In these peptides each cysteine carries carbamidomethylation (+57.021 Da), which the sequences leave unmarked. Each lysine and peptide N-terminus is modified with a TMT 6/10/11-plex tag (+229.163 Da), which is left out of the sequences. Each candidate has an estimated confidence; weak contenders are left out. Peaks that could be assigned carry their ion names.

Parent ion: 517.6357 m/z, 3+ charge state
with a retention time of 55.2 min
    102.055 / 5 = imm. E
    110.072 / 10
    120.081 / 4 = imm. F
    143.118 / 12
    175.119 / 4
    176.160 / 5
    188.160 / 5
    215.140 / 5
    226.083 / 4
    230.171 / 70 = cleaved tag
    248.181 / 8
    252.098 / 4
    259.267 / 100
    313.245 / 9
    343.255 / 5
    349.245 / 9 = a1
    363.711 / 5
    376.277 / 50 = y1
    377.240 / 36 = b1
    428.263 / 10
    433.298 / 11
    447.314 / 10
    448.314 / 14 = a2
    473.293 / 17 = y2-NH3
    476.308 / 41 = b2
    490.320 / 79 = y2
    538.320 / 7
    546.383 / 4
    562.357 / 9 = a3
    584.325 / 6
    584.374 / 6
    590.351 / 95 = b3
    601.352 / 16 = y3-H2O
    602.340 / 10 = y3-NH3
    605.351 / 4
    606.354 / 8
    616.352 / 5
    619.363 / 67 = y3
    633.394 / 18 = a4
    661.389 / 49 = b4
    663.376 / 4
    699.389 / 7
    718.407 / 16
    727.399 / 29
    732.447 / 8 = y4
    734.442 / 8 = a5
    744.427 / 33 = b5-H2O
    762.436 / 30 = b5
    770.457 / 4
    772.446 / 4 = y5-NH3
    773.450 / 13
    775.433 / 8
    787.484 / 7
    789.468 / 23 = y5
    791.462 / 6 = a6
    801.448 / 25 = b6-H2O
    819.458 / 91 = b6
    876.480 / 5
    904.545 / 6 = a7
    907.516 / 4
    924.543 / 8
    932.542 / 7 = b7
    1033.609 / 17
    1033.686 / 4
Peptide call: FVNATGLENK
Match probability: 0.99
Modifications: only the fixed ones
Molecular formula: C64[13C]8H117N15[15N]2O20
Theoretical neutral mass: 1549.8870 Da
Mass error: -1.1 ppm
Bond coverage: 9 of 9
From protein: D-alanyl-D-alanine carboxypeptidase DacA (dacA, P08750)
Location: 168-177

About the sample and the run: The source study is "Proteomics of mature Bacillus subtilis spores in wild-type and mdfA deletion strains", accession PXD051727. Source organism: Bacillus subtilis PY79. The digestion used trypsin. Spectrometer: Orbitrap Fusion.